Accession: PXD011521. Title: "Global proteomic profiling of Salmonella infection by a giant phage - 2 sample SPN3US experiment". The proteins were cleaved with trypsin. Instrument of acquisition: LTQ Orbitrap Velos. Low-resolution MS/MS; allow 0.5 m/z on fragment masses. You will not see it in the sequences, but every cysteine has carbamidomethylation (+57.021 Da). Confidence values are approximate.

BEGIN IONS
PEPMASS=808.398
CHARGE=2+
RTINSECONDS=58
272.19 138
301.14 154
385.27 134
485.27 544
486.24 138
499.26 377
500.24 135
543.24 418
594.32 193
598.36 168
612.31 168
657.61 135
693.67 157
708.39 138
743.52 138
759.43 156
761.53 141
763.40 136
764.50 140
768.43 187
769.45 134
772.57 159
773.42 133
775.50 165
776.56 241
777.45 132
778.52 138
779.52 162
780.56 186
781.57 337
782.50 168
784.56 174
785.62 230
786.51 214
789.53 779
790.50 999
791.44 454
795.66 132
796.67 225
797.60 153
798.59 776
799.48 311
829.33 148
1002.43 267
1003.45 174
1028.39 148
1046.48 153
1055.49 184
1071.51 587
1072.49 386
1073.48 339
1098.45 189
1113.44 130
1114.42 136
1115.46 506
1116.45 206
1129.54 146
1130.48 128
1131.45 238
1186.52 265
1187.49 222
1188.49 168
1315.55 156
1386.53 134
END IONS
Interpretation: INAEDP[Oxidation]NTFLPSPGK
Certainty: unlikely
Measured neutral mass: 1614.781 Da
Peak identities:
y3	301.14
y5	485.27
y6	598.36
y10	1073.48
b5	543.24
b10	1131.45
b12	1315.55
y8-NH3	829.33
y10-H2O	1055.49
b10-H2O	1113.44
b10-NH3	1114.42
y5 iso1	486.24